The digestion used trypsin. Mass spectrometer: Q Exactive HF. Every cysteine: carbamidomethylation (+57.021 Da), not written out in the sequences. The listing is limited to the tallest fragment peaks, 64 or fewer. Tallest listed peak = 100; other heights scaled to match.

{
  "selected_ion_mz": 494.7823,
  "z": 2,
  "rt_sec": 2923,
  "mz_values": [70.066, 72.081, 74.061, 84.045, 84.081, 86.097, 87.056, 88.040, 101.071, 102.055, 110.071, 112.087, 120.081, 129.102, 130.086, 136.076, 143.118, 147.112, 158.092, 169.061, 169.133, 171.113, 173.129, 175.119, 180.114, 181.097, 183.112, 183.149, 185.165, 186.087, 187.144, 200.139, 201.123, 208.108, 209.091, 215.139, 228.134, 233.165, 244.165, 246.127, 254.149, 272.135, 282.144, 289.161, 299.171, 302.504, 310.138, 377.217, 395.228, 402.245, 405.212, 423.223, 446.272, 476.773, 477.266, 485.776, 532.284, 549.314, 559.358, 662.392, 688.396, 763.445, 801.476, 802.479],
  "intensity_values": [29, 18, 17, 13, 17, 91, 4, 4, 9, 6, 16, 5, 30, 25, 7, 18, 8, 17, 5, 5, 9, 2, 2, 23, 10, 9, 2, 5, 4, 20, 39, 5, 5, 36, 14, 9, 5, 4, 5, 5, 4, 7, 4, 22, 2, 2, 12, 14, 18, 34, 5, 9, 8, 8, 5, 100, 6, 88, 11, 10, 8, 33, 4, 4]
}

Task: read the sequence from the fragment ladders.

The precursor, m/z 494.7823 with charge state 2+, has neutral mass 987.550 Da.

y ladder (C-terminus first), start = water + proton (19.018):
y1 175.119: +156.101 = R
y2 289.161: +114.042 = N
y3 402.245: +113.084 = L/I
y4 549.314: +147.069 = F
y5 662.392: +113.078 = L/I
y6 763.445: +101.053 = T
How far from the last y ion to MH+? 225.11 = a gap that may be P + Q (this step gives no order)

From these steps alone: <225.11>TLFLNR. L is written for L/I.

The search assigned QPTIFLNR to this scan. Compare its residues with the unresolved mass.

QP weighs 225.111, for the gap of 225.11.
Whole peptide: calculated 987.550 Da, measured 987.550.

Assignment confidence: very high, 99%
Ions assigned: imm P 70.07 | imm T 74.06 | imm Q-NH3 84.05 | imm L/I 86.10 | imm N 87.06 | a1 101.07 | imm R-NH3 112.09 | imm F 120.08 | y1-NH3 158.09 | y1 175.12 | int TI-CO 187.14 | int LN-CO 200.14 | b2-H2O 208.11 | b2-NH3 209.09 | int TI 215.14 | int LN 228.13 | y2-NH3 272.14 | y2 289.16 | a3 299.17 | b3-NH3 310.14 | y3 402.25 | b4-NH3 423.22 | p-H2O^2+ 485.78 | y4-NH3 532.28 | y4 549.31 | y5 662.39 | y6 763.45